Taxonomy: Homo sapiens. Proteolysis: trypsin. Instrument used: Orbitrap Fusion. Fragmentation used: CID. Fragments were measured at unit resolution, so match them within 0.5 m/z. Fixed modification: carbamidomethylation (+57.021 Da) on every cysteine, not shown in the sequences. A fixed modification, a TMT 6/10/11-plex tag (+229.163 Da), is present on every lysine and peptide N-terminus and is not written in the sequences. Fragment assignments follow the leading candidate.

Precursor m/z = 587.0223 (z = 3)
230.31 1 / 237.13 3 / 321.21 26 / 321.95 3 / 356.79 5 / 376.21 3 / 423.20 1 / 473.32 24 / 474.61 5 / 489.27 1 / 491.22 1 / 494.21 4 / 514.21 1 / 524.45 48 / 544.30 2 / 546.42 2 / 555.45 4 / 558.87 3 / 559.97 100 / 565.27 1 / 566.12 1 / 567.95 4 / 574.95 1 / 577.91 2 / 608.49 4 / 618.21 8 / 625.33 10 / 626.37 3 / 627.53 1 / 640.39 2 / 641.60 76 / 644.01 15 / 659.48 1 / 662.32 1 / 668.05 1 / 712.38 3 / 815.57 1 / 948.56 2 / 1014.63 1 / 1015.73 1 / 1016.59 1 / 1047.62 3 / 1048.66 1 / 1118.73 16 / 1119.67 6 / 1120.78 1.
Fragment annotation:
* 376.21 = y1
* 473.32 = y2
* 237.13 = y2++
* 641.60 = y4
* 321.21 = y4++
* 712.38 = y5
* 356.79 = y5++
* 567.95 = y9++
* 625.33 = b5
* 948.56 = b8
* 1047.62 = b9
* 524.45 = b9++
* 1118.73 = b10
* 559.97 = b10++
* 608.49 = b11++
* 644.01 = b12++
* 558.87 = y9-H2O++
* 626.37 = b5 isotope
* 1048.66 = b9 isotope
* 1119.67 = b10 isotope
ID: PGVAAPPEVAPAPK - firm, 99%
Modifications: only the fixed ones | Precursor error: +0.3 ppm | Bond coverage: 7 of 13 | From protein: Protein PRRC2C (PRRC2C, Q9Y520) | Protein positions: 106-119 | Species: Homo sapiens | Order not shown by the fragments: P1-A5, P6-E8